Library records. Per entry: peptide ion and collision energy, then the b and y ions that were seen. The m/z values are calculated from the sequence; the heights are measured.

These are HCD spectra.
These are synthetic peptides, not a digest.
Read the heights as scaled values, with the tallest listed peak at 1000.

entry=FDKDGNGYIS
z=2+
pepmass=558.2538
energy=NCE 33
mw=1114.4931
106.0499:375 <y1>
219.1339:844 <y2>
263.1026:203 <b2>
339.1481:16 <b6++>
367.6588:94 <b7++>
391.1976:78 <b3>
449.1905:47 <b8++>
506.2245:156 <b4>
563.2460:47 <b5>
677.2889:125 <b6>
734.3104:719 <b7>
853.4050:109 <y8>
897.3737:1000 <b8>
968.4319:62 <y9>
1010.4578:31 <b9>

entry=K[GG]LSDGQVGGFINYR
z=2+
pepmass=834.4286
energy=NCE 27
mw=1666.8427
175.1190:60 <y1>
338.1823:60 <y2>
356.2292:300 <b2>
443.2613:130 <b3>
452.2252:170 <y3>
558.2882:150 <b4>
565.3093:100 <y4>
615.3097:30 <b5>
712.3777:60 <y5>
743.3682:120 <b6>
769.3992:140 <y6>
826.4206:780 <y7>
842.4366:240 <b7>
899.4581:50 <b8>
925.4890:360 <y8>
956.4796:20 <b9>
1053.5476:90 <y9>
1103.5480:60 <b10>
1110.5691:360 <y10>
1216.6321:90 <b11>
1225.5961:210 <y11>
1312.6281:1000 <y12>
1330.6750:20 <b12>
1425.7122:120 <y13>
1493.7383:20 <b13>

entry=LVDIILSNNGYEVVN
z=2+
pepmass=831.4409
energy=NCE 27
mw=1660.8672
133.0608:640 <y1>
213.1598:150 <b2>
232.1292:1000 <y2>
328.1867:600 <b3>
331.1976:90 <y3>
441.2708:860 <b4>
554.3548:890 <b5>
667.4389:650 <b6>
754.4709:150 <b7>
1039.5782:180 <b10>
1108.5270:70 <y10>
1202.6416:140 <b11>
1331.6842:410 <b12>
1430.7526:130 <b13>

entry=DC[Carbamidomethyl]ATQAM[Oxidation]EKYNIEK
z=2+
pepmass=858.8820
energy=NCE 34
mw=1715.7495
147.1128:350 <y1>
276.0649:1000 <b2>
276.1554:430 <y2>
347.1020:520 <b3>
389.2395:170 <y3>
448.1497:280 <b4>
503.2824:250 <y4>
571.2816:60 <y9++>
576.2083:70 <b5>
607.7444:20 <b10++>
635.3108:40 <y10++>
647.2454:130 <b6>
666.3457:280 <y5>
685.8347:120 <y11++>
721.3532:80 <y12++>
794.2808:20 <b7>
794.4407:180 <y6>
801.3685:70 <y13++>
923.3234:10 <b8>
923.4833:120 <y7>
1070.5187:90 <y8>
1141.5558:180 <y9>
1214.4817:30 <b10>
1269.6144:50 <y10>
1328.5245:50 <b11>
1370.6620:50 <y11>

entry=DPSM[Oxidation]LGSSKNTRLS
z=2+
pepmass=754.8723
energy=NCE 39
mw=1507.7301
106.0499:30 <y1>
213.0870:260 <b2>
300.1190:340 <b3>
375.2350:50 <y3>
447.1544:120 <b4>
475.2567:80 <y9++>
476.2827:120 <y4>
531.7988:40 <y10++>
590.3256:210 <y5>
605.3165:50 <y11++>
697.3588:70 <y13++>
718.4206:130 <y6>
805.4526:250 <y7>
892.4847:300 <y8>
949.5061:1000 <y9>
1062.5902:470 <y10>